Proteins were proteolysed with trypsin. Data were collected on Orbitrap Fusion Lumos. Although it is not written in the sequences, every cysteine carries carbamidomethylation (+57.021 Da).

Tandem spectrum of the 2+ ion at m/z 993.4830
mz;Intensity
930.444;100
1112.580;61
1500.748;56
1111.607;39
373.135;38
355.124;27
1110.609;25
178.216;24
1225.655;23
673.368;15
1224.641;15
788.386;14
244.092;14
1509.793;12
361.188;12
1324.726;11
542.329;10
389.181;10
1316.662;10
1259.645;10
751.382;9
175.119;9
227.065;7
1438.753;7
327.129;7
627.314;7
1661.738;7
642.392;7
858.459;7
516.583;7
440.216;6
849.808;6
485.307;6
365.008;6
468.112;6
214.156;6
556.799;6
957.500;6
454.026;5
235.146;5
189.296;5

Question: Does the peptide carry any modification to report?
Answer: The answer is no.

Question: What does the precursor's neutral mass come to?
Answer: 1984.951 Da, found by subtracting 1.00728 from the m/z and multiplying the difference by 2.

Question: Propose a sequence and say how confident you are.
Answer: EDQLPSGFPNIDMGPQLK
Conf.: 99%
Other candidates: none

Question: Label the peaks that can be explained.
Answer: y10+ 1112.58 | y14+ 1500.75 | b3+ 373.14 | b3-H2O+ 355.12 | y6+ 673.37 | y5+ 542.33 | internal PSGF 389.18 | y12+ 1316.66 | y11+ 1259.65 | b2-H2O+ 227.07 | internal PNID 440.22 | y4+ 485.31

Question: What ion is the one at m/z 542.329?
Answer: For m/z 542.329, the assignment is y5+: the last 5 residues (GPQLK), charge 1+.